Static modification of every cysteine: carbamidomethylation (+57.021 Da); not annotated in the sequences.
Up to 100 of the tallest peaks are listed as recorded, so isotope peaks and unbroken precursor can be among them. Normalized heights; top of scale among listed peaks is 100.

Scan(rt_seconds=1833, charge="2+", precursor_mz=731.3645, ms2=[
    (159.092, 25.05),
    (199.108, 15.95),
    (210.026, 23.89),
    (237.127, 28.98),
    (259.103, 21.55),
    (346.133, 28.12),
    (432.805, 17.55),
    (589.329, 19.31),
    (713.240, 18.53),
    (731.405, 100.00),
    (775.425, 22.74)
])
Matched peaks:
W immonium: 159.092
b3: 259.103
b4: 346.133
y5: 589.329
y6: 775.425
Proposed sequence: SGNSPLMWSIQNK, probability 0.90
Mods: none; Error: +4.3 ppm; Share of listed intensity explained: 36%; Order not shown by the fragments: S1-N3, P5-M7, S9-K13

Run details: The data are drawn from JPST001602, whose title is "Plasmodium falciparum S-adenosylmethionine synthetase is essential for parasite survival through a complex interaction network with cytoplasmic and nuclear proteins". Experimental condition: organism: Plasmodium falciparum; strain: NF54; extract: streptavidin pull-down of biotinylated proteins; method: nanoLC-MS/MS Orbitrap Exploris 480 DDA positive mode. Digestion of the proteins employed trypsin. Frag. method: HCD.